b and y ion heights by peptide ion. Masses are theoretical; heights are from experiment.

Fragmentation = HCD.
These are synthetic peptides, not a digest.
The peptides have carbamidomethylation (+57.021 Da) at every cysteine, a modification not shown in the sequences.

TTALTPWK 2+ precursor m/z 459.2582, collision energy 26
147.113 ... 4 y1
203.103 ... 32 b2
274.140 ... 4 b3
333.192 ... 3 y2
387.224 ... 1 b4
408.734 ... 3 y7++
430.245 ... 40 y3
488.271 ... 1 b5
531.293 ... 22 y4
644.377 ... 25 y5
715.414 ... 100 y6
816.461 ... 13 y7

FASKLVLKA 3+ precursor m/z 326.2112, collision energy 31
218.150 ... 100 y2
219.113 ... 15 b2
306.145 ... 2 b3
331.234 ... 49 y3
336.244 ... 9 y6++
379.760 ... 16 y7++
415.279 ... 4 y8++
430.302 ... 25 y4
543.386 ... 33 y5
547.324 ... 4 b5
671.481 ... 6 y6
758.513 ... 7 y7

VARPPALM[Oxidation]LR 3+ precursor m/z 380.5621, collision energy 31
164.111 ... 3 b3++
171.113 ... 5 b2
175.119 ... 27 y1
212.637 ... 7 b4++
261.163 ... 4 b5++
288.203 ... 19 y2
327.214 ... 19 b3
358.710 ... 5 y6++
407.236 ... 14 y7++
424.267 ... 17 b4
435.238 ... 23 y3
483.284 ... 3 b9++
485.287 ... 17 y8++
520.805 ... 100 y9++
548.323 ... 18 y4
592.357 ... 36 b6
619.360 ... 6 y5
705.441 ... 7 b7
716.412 ... 5 y6
813.465 ... 21 y7

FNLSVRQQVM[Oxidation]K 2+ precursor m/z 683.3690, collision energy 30
147.113 ... 61 y1
262.119 ... 100 b2
294.148 ... 46 y2
552.813 ... 14 y9++
610.316 ... 19 b10++
717.404 ... 14 b6
973.521 ... 20 b8
991.535 ... 59 y8
1072.590 ... 79 b9
1104.619 ... 35 y9
1219.625 ... 21 b10

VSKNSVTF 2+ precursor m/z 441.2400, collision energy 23
166.086 ... 92 y1
187.108 ... 19 b2
267.134 ... 100 y2
308.177 ... 4 b6++
315.203 ... 2 b3
358.701 ... 27 b7++
366.202 ... 1 y3
391.706 ... 1 y7++
429.246 ... 9 b4
516.278 ... 10 b5
567.277 ... 1 y5
615.346 ... 67 b6
695.372 ... 42 y6
716.394 ... 63 b7
782.404 ... 87 y7

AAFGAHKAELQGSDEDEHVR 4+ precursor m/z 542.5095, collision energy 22
143.081 ... 17 b2
206.127 ... 5 y3++
270.648 ... 21 y4++
290.150 ... 7 b3
328.162 ... 6 y5++
377.703 ... 4 b8++
392.683 ... 11 y6++
411.246 ... 3 y3
418.208 ... 6 b5
428.865 ... 4 y11+++
442.225 ... 11 b9++
498.767 ... 14 b10++
522.223 ... 29 y9++
538.257 ... 89 y14+++
540.289 ... 6 y4
562.796 ... 14 b11++
583.943 ... 19 y15+++
586.252 ... 13 y10++
586.264 ... 13 b17+++
607.622 ... 9 y16+++
626.629 ... 73 y17+++
642.794 ... 10 y11++
655.316 ... 7 y5
675.652 ... 100 y18+++
692.336 ... 13 b14++
699.331 ... 14 y19+++
756.857 ... 8 b15++
814.371 ... 20 b16++

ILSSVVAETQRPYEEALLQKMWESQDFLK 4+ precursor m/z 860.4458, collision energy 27
147.113 ... 12 y1
227.175 ... 100 b2
260.197 ... 9 y2
314.207 ... 16 b3
401.239 ... 4 b4
407.265 ... 13 y3
500.308 ... 10 b5
522.292 ... 4 y4
592.835 ... 1 b11++
599.376 ... 2 b6
650.351 ... 2 y5
656.324 ... 8 y10++
720.353 ... 4 y11++
737.383 ... 9 y6
776.895 ... 8 y12++
787.415 ... 1 b14++
804.407 ... 4 y19+++
833.437 ... 5 y13++
851.936 ... 8 b15++
866.425 ... 8 y7
868.956 ... 3 y14++
880.776 ... 5 y21+++
887.455 ... 3 b16++
900.504 ... 8 b9
923.790 ... 13 y22+++
933.477 ... 3 y15++
947.469 ... 23 y23+++
980.492 ... 44 y24+++
1011.506 ... 2 b26+++
1013.515 ... 11 y25+++
1028.562 ... 8 b10
1042.525 ... 14 y26+++
1052.505 ... 16 y8
1060.529 ... 3 b27+++
1071.536 ... 95 y27+++
1109.231 ... 14 y28+++
1128.056 ... 4 y18++
1183.545 ... 17 y9
1311.640 ... 5 y10
1420.700 ... 2 y23++
1439.699 ... 4 y11
1552.783 ... 3 y12

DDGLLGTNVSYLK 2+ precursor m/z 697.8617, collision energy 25
147.113 ... 4 y1
231.061 ... 6 b2
260.197 ... 5 y2
288.083 ... 50 b3
401.167 ... 43 b4
423.260 ... 3 y3
441.240 ... 1 y8++
497.782 ... 4 y9++
510.292 ... 8 y4
514.251 ... 12 b5
554.324 ... 2 y10++
571.272 ... 2 b6
582.835 ... 1 y11++
609.361 ... 2 y5
672.320 ... 1 b7
723.404 ... 8 y6
824.451 ... 11 y7
881.473 ... 100 y8
885.431 ... 1 b9
972.463 ... 1 b10
994.557 ... 73 y9
1107.641 ... 3 y10
1164.662 ... 3 y11
1248.611 ... 1 b12